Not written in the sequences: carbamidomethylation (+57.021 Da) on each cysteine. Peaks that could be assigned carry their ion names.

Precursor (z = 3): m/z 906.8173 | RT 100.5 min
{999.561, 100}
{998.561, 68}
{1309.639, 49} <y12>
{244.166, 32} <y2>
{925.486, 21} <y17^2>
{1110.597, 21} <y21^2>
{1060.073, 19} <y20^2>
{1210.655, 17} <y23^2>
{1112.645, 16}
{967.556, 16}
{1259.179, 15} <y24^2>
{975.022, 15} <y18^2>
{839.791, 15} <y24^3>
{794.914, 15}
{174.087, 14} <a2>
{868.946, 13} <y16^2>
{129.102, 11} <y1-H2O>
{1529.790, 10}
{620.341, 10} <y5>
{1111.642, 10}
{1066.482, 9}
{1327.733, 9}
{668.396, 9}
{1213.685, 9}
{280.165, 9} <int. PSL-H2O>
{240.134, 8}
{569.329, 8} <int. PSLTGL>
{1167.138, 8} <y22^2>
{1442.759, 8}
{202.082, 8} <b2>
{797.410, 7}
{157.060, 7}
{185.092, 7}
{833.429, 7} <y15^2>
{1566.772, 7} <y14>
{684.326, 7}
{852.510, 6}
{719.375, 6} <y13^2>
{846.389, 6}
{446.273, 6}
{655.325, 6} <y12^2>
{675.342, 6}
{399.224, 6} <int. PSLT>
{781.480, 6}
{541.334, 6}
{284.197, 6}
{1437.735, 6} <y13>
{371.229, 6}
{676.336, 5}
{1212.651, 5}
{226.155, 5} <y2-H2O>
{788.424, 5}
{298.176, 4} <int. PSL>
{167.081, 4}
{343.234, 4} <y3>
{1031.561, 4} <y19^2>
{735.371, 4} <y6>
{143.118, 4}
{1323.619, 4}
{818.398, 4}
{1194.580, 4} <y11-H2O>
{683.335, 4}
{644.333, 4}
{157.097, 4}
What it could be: {"NSPSLTGLVLAVEKPGSFSVDYNVPK": "99%"}
Molecular formula: C123H196N30O39
Precursor error: +0.9 ppm
Matched intensity: 46%
Bonds covered: 17 of 25
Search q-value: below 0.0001
From protein: Outer envelope pore protein 24, chloroplastic (OEP24, O49929)
Organism: Pisum sativum
Measured neutral mass: 2717.430 Da
Likely interfering peptide: GLLSDNTLPLLNDSALR (2+, m/z 906.50): 284.197: b3; 371.229: b4; 446.273: y4; 675.342: y6; 788.424: y7; 998.561: y9; 1111.642: y10

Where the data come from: Source organism: Lathyrus oleraceus. The protease used was trypsin. The measurements were made on Orbitrap Eclipse.